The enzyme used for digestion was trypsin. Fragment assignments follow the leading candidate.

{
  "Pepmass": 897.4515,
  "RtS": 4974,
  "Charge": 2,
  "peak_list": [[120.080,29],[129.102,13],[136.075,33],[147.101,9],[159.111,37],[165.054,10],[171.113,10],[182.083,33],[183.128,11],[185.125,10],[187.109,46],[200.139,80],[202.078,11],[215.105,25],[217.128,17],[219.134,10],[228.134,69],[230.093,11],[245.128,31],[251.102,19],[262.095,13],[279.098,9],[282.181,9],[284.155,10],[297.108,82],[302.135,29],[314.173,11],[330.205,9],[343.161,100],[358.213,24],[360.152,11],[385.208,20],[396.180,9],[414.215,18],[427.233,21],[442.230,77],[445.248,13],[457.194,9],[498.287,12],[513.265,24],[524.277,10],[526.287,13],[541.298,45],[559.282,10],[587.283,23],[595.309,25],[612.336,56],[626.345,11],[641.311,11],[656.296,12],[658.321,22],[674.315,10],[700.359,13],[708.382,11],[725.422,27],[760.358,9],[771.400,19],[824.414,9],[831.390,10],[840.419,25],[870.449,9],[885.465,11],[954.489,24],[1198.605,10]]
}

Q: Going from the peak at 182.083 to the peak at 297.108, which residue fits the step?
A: The spacing of 115.025 matches aspartate (D), whose residue mass is 115.027.

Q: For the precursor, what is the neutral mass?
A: Applying (m/z − 1.00728) × 2 yields 1792.888 Da.

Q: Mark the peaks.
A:
- b3, 343.16
- y2, 297.11
- a2, 200.14
- b4, 442.23
- b2, 228.13
- b6, 612.34
- int(SV), 187.11
- b5, 541.30
- y1, 182.08
- imm. Y, 136.08
- int(PF), 245.13
- int(SVD), 302.14
- imm. F, 120.08
- b7, 725.42
- int(DV), 215.11
- y7, 840.42
- b6-NH3, 595.31
- b9, 954.49
- int(PFI), 358.21
- int(DVVA), 385.21
- int(PFIS), 445.25
- int(DVV), 314.17
- b5-NH3, 524.28
- b11, 1198.61
- int(VA), 171.11
- y2-H2O, 279.10
- y3, 396.18

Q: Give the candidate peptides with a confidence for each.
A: NIDVVAINDPFISVDY (almost certain, 99%)